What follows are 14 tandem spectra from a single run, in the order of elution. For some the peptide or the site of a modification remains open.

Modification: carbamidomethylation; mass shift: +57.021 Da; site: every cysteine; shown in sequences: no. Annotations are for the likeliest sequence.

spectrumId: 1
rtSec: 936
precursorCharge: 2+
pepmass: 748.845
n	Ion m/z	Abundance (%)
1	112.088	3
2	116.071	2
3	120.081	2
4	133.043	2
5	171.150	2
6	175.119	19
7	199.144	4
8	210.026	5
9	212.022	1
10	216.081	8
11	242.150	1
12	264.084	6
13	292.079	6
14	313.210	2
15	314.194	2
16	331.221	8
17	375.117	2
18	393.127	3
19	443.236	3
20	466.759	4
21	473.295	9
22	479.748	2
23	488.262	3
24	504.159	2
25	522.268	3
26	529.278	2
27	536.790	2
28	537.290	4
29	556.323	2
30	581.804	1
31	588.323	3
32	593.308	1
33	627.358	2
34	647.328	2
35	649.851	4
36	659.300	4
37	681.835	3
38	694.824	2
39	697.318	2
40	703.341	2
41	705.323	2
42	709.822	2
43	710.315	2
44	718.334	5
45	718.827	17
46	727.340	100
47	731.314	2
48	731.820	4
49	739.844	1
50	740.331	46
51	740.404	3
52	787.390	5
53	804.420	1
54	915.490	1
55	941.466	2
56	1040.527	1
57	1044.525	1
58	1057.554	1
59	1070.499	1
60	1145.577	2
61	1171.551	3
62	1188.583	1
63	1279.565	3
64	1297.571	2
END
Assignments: 175.119 y(1)+ +R; 331.221 y(2)+ +R; 804.420 y(6)+; 488.262 y(7)++ +K(carb); 292.079 b(2)+ +CM; 393.127 b(3)+ +T; 313.210 y(2)-H2O+; 314.194 y(2)-NH3+; 443.236 y(3)-NH3+; 556.323 y(4)-NH3+; 627.358 y(5)-NH3+; 787.390 y(6)-NH3+; 479.748 y(7)-NH3++; 1188.583 y(9)-NH3+; 375.117 b(3)-H2O+; 504.159 b(4)-H2O+; 133.043 a(1)+; 264.084 a(2)+; 739.844 prec-H2O++; 740.331 prec-NH3++; 112.088 immonium R-NH3
Peptide call: CMTEK(carb)CAIERR, moderate or (carb)-CMTEKCAIERR, very weak
These differ only in where the modification sits.

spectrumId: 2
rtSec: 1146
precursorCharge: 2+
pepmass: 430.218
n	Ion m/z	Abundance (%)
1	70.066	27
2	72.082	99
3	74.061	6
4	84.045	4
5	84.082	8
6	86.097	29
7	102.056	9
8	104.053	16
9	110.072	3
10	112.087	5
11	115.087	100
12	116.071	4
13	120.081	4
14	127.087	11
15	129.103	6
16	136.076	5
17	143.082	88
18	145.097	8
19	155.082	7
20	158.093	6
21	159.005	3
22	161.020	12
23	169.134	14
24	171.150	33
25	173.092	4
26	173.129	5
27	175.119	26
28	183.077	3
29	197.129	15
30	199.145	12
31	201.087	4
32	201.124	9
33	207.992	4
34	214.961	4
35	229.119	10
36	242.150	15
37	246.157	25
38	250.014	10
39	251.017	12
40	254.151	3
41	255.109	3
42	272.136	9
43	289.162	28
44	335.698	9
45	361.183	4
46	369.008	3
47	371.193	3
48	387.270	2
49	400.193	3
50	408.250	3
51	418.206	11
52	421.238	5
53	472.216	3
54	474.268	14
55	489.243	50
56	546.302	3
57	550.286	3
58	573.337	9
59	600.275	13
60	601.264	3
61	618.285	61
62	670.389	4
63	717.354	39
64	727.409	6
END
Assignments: 175.119 y(1)+ +R; 289.162 y(2)+ +N; 418.206 y(3)+ +E; 489.243 y(4)+ +A; 618.285 y(5)+ +E; 717.354 y(6)+ +V; 143.082 b(1)+ +(carb)-V; 242.150 b(2)+ +V; 371.193 b(3)+ +E; 158.093 y(1)-NH3+; 272.136 y(2)-NH3+; 400.193 y(3)-H2O+; 472.216 y(4)-NH3+; 600.275 y(5)-H2O+; 601.264 y(5)-NH3+; 115.087 a(1)+; 173.092 int EA-CO; 183.077 int EA-H2O; 201.087 int EA; 201.124 int VE-CO; 229.119 int VE; 72.082 immonium V; 84.045 immonium E-H2O; 102.056 immonium E; 112.087 immonium R-NH3
Peptide call: (carb)-VVEAENR, strong

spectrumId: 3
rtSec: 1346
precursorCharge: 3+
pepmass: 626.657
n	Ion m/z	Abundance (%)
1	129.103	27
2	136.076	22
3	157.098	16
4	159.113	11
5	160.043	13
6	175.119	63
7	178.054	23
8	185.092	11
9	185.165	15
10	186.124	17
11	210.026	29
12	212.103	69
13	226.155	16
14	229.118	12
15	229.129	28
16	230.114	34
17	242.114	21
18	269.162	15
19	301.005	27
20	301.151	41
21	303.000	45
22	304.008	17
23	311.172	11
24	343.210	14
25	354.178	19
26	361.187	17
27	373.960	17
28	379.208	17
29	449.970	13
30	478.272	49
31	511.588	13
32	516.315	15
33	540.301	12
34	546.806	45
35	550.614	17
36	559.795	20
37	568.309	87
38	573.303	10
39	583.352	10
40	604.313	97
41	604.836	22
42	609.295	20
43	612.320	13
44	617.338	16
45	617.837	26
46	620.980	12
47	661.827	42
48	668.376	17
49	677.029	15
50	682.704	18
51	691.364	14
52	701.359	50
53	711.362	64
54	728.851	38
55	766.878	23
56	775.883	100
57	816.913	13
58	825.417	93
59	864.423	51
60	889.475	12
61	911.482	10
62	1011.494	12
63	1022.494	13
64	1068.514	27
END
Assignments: 175.119 y(1)+ +R; 516.315 y(4)+ +LVE; 478.272 y(8)++; 604.313 y(10)++ +HD; 661.827 y(11)++ +D; 711.362 y(12)++ +V; 775.883 y(13)++ +E; 825.417 y(14)++ +V; 550.614 y(14)+++; 229.129 b(2)+ +GK(carb); 766.878 y(13)-H2O++; 212.103 b(2)-NH3+; 311.172 b(3)-NH3+; 620.980 prec-NH3+++
Peptide call: GK(carb)VEVDHDAPRDLVER, moderate or (carb)-GKVEVDHDAPRDLVER, very weak
These differ only in where the modification sits.

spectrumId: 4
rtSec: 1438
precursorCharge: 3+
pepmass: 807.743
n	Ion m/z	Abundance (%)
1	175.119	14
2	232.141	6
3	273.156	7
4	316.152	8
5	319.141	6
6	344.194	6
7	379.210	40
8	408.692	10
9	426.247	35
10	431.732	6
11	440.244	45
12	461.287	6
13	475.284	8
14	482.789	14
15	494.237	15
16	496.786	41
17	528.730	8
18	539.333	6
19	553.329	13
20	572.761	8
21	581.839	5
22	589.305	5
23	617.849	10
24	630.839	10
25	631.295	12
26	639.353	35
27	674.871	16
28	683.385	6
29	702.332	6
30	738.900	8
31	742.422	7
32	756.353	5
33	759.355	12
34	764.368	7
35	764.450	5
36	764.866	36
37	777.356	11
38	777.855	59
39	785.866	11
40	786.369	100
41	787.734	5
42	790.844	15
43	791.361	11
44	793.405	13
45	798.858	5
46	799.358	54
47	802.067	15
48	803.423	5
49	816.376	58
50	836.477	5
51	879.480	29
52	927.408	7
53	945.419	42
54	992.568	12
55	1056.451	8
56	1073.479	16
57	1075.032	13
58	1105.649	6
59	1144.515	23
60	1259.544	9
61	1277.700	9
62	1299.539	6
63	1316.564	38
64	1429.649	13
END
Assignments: 175.119 y(1)+ +R; 232.141 y(2)+ +G; 379.210 y(3)+ +F; 494.237 y(4)+ +D; 631.295 y(5)+ +H; 316.152 y(5)++; 702.332 y(6)+ +A; 759.355 y(7)+ +G; 816.376 y(8)+ +G; 408.692 y(8)++; 945.419 y(9)+ +E; 1073.479 y(10)+ +Q; 1144.515 y(11)+ +A; 572.761 y(11)++; 1259.544 y(12)+ +D; 1316.564 y(13)+ +G; 1429.649 y(14)+ +I; 1075.032 y(20)++; 273.156 b(2)+ +TK(carb); 344.194 b(3)+ +A; 742.422 b(6)+ +IRE; 879.480 b(7)+ +H; 440.244 b(7)++; 992.568 b(8)+ +L; 496.786 b(8)++; 1105.649 b(9)+ +I; 553.329 b(9)++; 581.839 b(10)++ +G; 1277.700 b(11)+ +D; 639.353 b(11)++; 674.871 b(12)++ +A; 738.900 b(13)++ +Q; 803.423 b(14)++ +E; 927.408 y(9)-H2O+; 1056.451 y(10)-NH3+; 528.730 y(10)-NH3++; 1299.539 y(13)-NH3+; 431.732 b(7)-NH3++; 630.839 b(11)-NH3++; 802.067 prec-NH3+++
Peptide call: TK(carb)AIREHLIGDAQEGGAHDFGR, strong

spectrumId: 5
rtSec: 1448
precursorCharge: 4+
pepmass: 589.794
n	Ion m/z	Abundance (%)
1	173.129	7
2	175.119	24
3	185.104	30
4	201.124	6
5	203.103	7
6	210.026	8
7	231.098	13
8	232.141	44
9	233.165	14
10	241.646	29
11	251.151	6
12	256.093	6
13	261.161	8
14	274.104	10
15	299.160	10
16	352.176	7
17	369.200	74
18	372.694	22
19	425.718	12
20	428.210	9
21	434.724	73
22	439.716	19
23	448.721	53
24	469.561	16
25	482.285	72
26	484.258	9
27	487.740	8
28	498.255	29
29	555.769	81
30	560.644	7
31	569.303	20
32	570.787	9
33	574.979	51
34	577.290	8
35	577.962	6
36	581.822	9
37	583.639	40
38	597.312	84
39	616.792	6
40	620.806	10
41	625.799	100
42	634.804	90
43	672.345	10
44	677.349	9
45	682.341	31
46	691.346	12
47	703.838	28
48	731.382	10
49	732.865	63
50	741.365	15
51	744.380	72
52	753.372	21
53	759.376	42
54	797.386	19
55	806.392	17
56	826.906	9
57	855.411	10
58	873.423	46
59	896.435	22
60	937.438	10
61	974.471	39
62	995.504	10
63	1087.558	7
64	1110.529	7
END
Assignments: 175.119 y(1)+ +R; 232.141 y(2)+ +G; 369.200 y(3)+ +H; 185.104 y(3)++; 482.285 y(4)+ +L; 241.646 y(4)++; 597.312 y(5)+ +D; 299.160 y(5)++; 744.380 y(6)+ +F; 372.694 y(6)++; 873.423 y(7)+ +E; 974.471 y(8)+ +T; 487.740 y(8)++; 1087.558 y(9)+ +L; 672.345 b(6)+; 759.376 b(7)+ +S; 896.435 b(8)+ +H; 448.721 b(8)++; 995.504 b(9)+ +V; 498.255 b(9)++; 1110.529 b(10)+ +D; 555.769 b(10)++; 634.804 b(12)++ +AS; 691.346 b(13)++ +L; 806.392 b(15)++ +TE; 937.438 b(17)++ +FD; 352.176 y(3)-NH3+; 855.411 y(7)-H2O+; 428.210 y(7)-H2O++; 741.365 b(7)-H2O+; 439.716 b(8)-H2O++; 625.799 b(12)-H2O++; 682.341 b(13)-H2O++; 732.865 b(14)-H2O++; 797.386 b(15)-H2O++; 731.382 a(7)+; 173.129 int SL-CO; 201.124 int SL; 203.103 int TE-CO; 231.098 int TE; 251.151 int LH; 256.093 int DAS-H2O; 274.104 int DAS
Peptide call: INRNSSSHVDASLTEFDLHGR isolated at M+1, very strong

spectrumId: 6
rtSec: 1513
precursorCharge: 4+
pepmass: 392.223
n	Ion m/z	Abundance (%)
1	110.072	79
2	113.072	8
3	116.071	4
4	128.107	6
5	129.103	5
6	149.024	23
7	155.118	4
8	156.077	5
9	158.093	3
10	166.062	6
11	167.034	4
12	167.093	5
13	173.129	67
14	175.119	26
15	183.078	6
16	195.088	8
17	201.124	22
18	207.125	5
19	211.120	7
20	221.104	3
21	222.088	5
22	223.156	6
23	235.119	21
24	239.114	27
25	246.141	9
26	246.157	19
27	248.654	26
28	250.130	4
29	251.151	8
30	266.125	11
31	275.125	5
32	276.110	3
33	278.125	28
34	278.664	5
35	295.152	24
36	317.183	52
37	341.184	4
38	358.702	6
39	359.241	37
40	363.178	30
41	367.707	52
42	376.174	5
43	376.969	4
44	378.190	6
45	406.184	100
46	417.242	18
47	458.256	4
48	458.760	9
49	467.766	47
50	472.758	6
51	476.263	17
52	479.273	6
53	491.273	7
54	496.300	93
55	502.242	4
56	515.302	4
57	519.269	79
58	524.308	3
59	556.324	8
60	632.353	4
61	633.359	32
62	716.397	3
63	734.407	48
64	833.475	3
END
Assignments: 175.119 y(1)+ +R; 246.157 y(2)+ +A; 359.241 y(3)+ +I; 496.300 y(4)+ +H; 248.654 y(4)++; 633.359 y(5)+ +H; 317.183 y(5)++; 734.407 y(6)+ +T; 367.707 y(6)++; 833.475 y(7)+ +V; 417.242 y(7)++; 467.766 y(8)++ +T; 524.308 y(9)++ +L; 278.125 b(2)+ +(carb)-PH; 406.184 b(3)+ +Q; 519.269 b(4)+ +L; 632.353 b(5)+ +L; 158.093 y(1)-NH3+; 479.273 y(4)-NH3+; 716.397 y(6)-H2O+; 358.702 y(6)-H2O++; 458.760 y(8)-H2O++; 515.302 y(9)-H2O++; 502.242 b(4)-NH3+; 458.256 b(8)-H2O++; 113.072 a(1)+; 250.130 a(2)+; 378.190 a(3)+; 491.273 a(4)+; 173.129 int TV-CO; 201.124 int TV; 211.120 int TH-CO; 221.104 int TH-H2O; 223.156 int HI-CO; 239.114 int TH; 251.151 int HI; 266.125 int HQ; 275.125 int HH; 376.174 int THH; 110.072 immonium H
Peptide call: (carb)-PHQLLTVTHHIAR, strong

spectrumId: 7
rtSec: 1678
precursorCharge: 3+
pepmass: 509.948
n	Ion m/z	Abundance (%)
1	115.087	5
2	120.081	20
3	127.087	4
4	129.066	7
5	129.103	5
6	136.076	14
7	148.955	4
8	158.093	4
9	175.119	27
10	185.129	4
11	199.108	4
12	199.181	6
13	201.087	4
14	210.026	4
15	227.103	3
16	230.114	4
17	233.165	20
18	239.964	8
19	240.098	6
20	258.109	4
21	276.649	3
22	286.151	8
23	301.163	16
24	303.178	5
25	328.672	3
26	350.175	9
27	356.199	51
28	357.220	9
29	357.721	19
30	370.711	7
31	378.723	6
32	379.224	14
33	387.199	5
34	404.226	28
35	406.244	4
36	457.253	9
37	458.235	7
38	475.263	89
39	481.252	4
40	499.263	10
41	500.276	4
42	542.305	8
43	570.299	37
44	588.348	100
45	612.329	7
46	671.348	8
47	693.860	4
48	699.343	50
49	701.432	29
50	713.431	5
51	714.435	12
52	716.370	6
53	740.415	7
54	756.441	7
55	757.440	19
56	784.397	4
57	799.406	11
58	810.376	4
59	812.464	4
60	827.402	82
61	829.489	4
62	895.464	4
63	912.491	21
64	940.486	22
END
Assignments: 175.119 y(1)+ +R; 303.178 y(2)+ +Q; 404.226 y(3)+ +T; 475.263 y(4)+ +A; 588.348 y(5)+ +I; 701.432 y(6)+ +I; 829.489 y(7)+ +Q; 301.163 b(2)+ +(carb)-TR; 499.263 b(4)+ +PT; 570.299 b(5)+ +A; 699.343 b(6)+ +E; 350.175 b(6)++; 827.402 b(7)+ +Q; 940.486 b(8)+ +I; 158.093 y(1)-NH3+; 286.151 y(2)-NH3+; 387.199 y(3)-NH3+; 457.253 y(4)-H2O+; 458.235 y(4)-NH3+; 812.464 y(7)-NH3+; 406.244 y(7)-H2O++; 481.252 b(4)-H2O+; 276.649 b(5)-H2O++; 810.376 b(7)-NH3+; 542.305 a(5)+; 671.348 a(6)+; 799.406 a(7)+; 912.491 a(8)+; 185.129 int IA; 199.108 int PT; 201.087 int AE; 230.114 int TQ; 240.098 int EQ-H2O; 258.109 int EQ
Peptide call: (carb)-TRPTAEQIIATQR, strong

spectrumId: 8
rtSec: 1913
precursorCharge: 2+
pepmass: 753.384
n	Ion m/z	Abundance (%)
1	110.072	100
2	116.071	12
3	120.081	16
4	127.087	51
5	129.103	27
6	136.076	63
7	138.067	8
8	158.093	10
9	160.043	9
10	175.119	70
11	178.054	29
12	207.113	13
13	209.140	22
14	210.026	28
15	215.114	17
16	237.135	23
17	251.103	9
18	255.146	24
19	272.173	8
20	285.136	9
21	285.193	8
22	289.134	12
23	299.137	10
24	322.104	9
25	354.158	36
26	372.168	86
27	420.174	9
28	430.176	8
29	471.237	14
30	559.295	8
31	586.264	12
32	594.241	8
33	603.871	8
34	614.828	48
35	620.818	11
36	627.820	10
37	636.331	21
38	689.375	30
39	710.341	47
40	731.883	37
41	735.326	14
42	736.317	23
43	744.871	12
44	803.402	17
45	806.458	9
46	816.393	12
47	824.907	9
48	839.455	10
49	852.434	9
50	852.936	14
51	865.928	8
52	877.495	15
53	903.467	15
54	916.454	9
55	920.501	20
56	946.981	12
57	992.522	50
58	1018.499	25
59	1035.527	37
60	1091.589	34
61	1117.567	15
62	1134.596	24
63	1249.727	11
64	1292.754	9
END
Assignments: nothing assigned
Peptide call: unknown

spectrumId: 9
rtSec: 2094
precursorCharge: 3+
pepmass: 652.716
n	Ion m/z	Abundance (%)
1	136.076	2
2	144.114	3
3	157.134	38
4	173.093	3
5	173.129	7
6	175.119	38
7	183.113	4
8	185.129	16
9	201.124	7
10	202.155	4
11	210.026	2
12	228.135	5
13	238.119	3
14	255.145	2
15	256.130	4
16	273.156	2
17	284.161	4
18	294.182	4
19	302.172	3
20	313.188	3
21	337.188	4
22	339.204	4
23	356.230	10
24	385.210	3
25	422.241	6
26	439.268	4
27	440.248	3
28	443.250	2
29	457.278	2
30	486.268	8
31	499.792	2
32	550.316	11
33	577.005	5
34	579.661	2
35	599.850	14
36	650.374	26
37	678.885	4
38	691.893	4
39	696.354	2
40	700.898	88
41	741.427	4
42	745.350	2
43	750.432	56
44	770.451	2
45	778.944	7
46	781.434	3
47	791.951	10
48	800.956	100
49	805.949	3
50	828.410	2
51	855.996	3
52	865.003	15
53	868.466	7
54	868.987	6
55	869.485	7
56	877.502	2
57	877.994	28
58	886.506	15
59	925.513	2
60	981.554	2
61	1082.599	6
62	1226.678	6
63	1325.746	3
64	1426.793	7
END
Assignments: 175.119 y(1)+ +R; 486.268 y(4)+ +PVD; 443.250 y(8)++; 499.792 y(9)++ +L; 550.316 y(10)++ +T; 599.850 y(11)++ +V; 650.374 y(12)++ +T; 700.898 y(13)++ +T; 750.432 y(14)++ +V; 800.956 y(15)++ +T; 886.506 y(16)++ +K(carb); 185.129 b(2)+ +AI; 356.230 b(3)+ +K(carb); 457.278 b(4)+ +T; 781.434 y(7)-NH3+; 868.466 y(8)-NH3+; 981.554 y(9)-NH3+; 1082.599 y(10)-NH3+; 691.893 y(13)-H2O++; 791.951 y(15)-H2O++; 877.502 y(16)-H2O++; 877.994 y(16)-NH3++; 339.204 b(3)-NH3+; 439.268 b(4)-H2O+; 440.248 b(4)-NH3+; 157.134 a(2)+; 173.129 int TV-CO; 183.113 int TV-H2O; 201.124 int TV; 255.145 int K(carb)T-H2O; 273.156 int K(carb)T; 284.161 int TVT-H2O; 302.172 int TVT
Peptide call: AIK(carb)TVTTVTLSGVRPVDR, strong or (carb)-AIKTVTTVTLSGVRPVDR, very weak
These differ only in where the modification sits.

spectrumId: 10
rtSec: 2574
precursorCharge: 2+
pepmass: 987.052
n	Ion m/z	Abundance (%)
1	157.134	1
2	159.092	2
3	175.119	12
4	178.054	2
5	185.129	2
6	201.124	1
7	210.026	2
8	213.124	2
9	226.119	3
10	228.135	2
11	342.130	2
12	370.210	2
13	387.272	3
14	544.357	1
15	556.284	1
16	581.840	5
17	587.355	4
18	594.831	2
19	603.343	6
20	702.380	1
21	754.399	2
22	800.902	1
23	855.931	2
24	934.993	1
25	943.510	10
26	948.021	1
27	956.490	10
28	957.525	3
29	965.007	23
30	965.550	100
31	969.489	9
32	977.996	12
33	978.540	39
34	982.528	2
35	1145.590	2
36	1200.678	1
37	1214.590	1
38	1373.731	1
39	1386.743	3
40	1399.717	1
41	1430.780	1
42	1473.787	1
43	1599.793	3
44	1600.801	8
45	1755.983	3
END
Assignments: 175.119 y(1)+ +R; 603.343 y(9)++; 185.129 b(2)+ +AI; 370.210 b(4)+ +GQ; 1200.678 b(11)+; 1386.743 b(13)+ +GE; 594.831 y(9)-NH3++; 1473.787 y(12)-NH3+; 157.134 a(2)+; 978.540 prec-NH3++
Peptide call: AIGQIGLDRYLGEQIK(carb)R, weak

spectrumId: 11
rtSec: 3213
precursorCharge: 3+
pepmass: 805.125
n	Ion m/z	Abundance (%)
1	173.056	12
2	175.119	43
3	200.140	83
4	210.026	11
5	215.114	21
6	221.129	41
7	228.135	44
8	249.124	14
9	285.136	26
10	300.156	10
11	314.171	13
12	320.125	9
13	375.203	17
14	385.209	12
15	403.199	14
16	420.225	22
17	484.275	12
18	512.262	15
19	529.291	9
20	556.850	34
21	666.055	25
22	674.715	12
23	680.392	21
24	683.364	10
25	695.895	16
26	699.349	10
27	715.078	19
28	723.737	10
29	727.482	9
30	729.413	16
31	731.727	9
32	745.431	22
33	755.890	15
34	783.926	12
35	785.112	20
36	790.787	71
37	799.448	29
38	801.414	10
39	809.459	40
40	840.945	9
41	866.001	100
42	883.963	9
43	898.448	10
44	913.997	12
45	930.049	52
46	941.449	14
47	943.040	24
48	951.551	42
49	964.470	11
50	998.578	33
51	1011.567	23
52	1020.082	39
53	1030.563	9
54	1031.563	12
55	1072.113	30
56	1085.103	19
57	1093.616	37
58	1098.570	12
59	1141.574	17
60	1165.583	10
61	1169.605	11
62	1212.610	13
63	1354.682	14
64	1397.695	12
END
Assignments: 175.119 y(1)+ +R; 727.482 y(7)+; 556.850 y(10)++ +RTQ; 695.895 y(12)++ +YD; 745.431 y(13)++ +V; 809.459 y(14)++ +Q; 866.001 y(15)++ +L; 951.551 y(16)++ +K(carb); 1020.082 y(17)++ +H; 680.392 y(17)+++; 1093.616 y(18)++ +F; 729.413 y(18)+++; 228.135 b(2)+ +NI; 375.203 b(3)+ +F; 512.262 b(4)+ +H; 683.364 b(5)+ +K(carb); 943.040 y(16)-NH3++; 1011.567 y(17)-NH3++; 1085.103 y(18)-NH3++; 1169.605 b(9)-NH3+; 200.140 a(2)+; 799.448 prec-NH3+++; 285.136 int FH
Peptide call: NIFHK(carb)LQVYDRTQAAILAIR, strong

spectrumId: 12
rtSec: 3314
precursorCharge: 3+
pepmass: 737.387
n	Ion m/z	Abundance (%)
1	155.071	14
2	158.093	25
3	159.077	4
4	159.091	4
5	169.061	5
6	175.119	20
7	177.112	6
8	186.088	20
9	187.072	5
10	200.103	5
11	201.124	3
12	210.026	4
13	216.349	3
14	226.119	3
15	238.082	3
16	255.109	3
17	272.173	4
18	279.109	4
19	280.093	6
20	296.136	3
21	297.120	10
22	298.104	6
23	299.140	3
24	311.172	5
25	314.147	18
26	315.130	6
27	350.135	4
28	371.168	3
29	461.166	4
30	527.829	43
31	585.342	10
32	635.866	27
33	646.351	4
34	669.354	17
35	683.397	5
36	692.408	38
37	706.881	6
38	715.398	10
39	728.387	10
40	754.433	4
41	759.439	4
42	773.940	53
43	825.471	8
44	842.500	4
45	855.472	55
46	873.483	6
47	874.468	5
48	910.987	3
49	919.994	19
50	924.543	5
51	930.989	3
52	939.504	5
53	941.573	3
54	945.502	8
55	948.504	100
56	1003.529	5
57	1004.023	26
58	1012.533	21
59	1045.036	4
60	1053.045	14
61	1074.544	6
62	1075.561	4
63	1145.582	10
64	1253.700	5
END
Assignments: 175.119 y(1)+ +R; 842.500 y(8)+; 941.573 y(9)+ +V; 527.829 y(10)++ +I; 585.342 y(11)++ +D; 635.866 y(12)++ +T; 692.408 y(13)++ +L; 773.940 y(14)++ +Y; 855.472 y(15)++ +Y; 919.994 y(16)++ +E; 948.504 y(17)++ +G; 1012.533 y(18)++ +Q; 186.088 b(2)+ +NA; 314.147 b(3)+ +Q; 371.168 b(4)+ +G; 683.397 y(6)-NH3+; 754.433 y(7)-NH3+; 825.471 y(8)-NH3+; 924.543 y(9)-NH3+; 1253.700 y(12)-NH3+; 910.987 y(16)-H2O++; 939.504 y(17)-H2O++; 1003.529 y(18)-H2O++; 1004.023 y(18)-NH3++; 169.061 b(2)-NH3+; 296.136 b(3)-H2O+; 297.120 b(3)-NH3+; 158.093 a(2)+; 159.077 int GE-CO; 187.072 int GE; 200.103 int AQ; 315.130 int QGE; 350.135 int GEY
Peptide call: NAQGEYYLTDIVAAAVAQRR isolated at M+1, very strong

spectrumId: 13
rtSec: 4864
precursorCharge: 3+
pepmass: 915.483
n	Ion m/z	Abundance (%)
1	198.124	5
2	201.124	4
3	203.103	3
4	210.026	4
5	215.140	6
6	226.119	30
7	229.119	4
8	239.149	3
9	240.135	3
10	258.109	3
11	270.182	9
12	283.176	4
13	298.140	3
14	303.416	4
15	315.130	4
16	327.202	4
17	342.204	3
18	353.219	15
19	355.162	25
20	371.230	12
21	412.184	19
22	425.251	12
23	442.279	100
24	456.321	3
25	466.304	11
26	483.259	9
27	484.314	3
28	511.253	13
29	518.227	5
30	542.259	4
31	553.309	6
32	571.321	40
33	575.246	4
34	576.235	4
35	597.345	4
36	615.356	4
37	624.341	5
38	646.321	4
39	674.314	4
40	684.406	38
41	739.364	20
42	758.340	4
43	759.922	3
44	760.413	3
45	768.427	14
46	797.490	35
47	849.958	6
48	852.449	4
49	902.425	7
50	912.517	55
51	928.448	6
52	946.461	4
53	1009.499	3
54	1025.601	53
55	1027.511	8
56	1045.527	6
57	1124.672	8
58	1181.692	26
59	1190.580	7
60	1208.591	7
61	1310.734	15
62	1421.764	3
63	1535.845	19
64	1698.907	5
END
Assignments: 442.279 y(4)+; 571.321 y(5)+ +E; 684.406 y(6)+ +L; 797.490 y(7)+ +L; 912.517 y(8)+ +D; 1025.601 y(9)+ +L; 1124.672 y(10)+ +V; 1181.692 y(11)+ +G; 1310.734 y(12)+ +E; 1535.845 y(14)+ +PQ; 768.427 y(14)++; 1698.907 y(15)+ +Y; 849.958 y(15)++; 270.182 b(3)+ +GVL; 371.230 b(4)+ +T; 484.314 b(5)+ +L; 615.356 b(6)+ +M; 946.461 b(9)+ +DDT; 1045.527 b(10)+ +V; 1208.591 b(11)+ +Y; 425.251 y(4)-NH3+; 553.309 y(5)-H2O+; 1421.764 y(13)-NH3+; 353.219 b(4)-H2O+; 466.304 b(5)-H2O+; 597.345 b(6)-H2O+; 928.448 b(9)-H2O+; 1027.511 b(10)-H2O+; 1190.580 b(11)-H2O+; 456.321 a(5)+; 198.124 int PQ-CO; 201.124 int TV; 215.140 int LT; 226.119 int PQ; 229.119 int LD; 258.109 int QE; 315.130 int QEG; 342.204 int LDL; 355.162 int PQE; 412.184 int PQEG; 511.253 int PQEGV; 518.227 int YPQE; 624.341 int PQEGVL
Peptide call: GVLTLMDDTVYPQEGVLDLLEPGLR isolated at M+1, very strong

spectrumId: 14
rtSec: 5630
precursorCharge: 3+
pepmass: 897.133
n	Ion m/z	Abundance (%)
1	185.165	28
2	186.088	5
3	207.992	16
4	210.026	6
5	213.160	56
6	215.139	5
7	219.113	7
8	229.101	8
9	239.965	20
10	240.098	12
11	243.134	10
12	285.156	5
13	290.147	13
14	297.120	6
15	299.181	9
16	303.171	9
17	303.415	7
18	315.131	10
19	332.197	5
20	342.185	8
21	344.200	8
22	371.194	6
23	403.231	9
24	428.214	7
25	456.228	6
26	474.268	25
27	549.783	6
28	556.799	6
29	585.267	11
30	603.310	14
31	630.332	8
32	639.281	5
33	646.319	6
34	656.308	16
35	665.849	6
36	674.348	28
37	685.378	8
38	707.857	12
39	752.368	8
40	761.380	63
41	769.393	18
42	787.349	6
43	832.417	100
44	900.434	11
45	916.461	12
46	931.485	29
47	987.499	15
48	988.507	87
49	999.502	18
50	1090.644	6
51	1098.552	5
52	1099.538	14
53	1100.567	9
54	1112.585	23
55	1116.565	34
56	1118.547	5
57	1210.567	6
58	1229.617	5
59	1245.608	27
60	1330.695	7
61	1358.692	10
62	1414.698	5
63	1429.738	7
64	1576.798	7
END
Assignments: 290.147 y(2)+ +DR; 403.231 y(3)+ +I; 474.268 y(4)+ +A; 603.310 y(5)+ +E; 674.348 y(6)+ +A; 761.380 y(7)+ +S; 832.417 y(8)+ +A; 931.485 y(9)+ +V; 988.507 y(10)+ +G; 1116.565 y(11)+ +Q; 1245.608 y(12)+ +E; 1358.692 y(13)+ +L; 1429.738 y(14)+ +A; 1576.798 y(15)+ +F; 213.160 b(2)+ +VL; 344.200 b(3)+ +M; 685.378 b(6)+ +PMI; 999.502 b(9)+ +NEA; 1112.585 b(10)+ +I; 1330.695 b(12)+ +FA; 1098.552 y(11)-H2O+; 1099.538 y(11)-NH3+; 549.783 y(11)-H2O++; 1229.617 y(23)-H2O++; 185.165 a(2)+; 186.088 int QG; 215.139 int LE-CO; 219.113 int FA; 229.101 int MP; 243.134 int LE; 285.156 int QGV; 297.120 int NEA-H2O; 315.131 int NEA; 332.197 int AIF; 342.185 int LMP; 371.194 int LEQ; 428.214 int INEA; 456.228 int PMIN; 585.267 int PMINE; 656.308 int PMINEA
Peptide call: VLMPMINEAIFALEQGVASAEAIDR isolated at M+1, very strong

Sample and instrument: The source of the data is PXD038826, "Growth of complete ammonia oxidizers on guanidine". The analysed material came from Candidatus Nitrospira inopinata. The digesting enzyme was trypsin. Instrument: Q Exactive HF (fragmentation by HCD).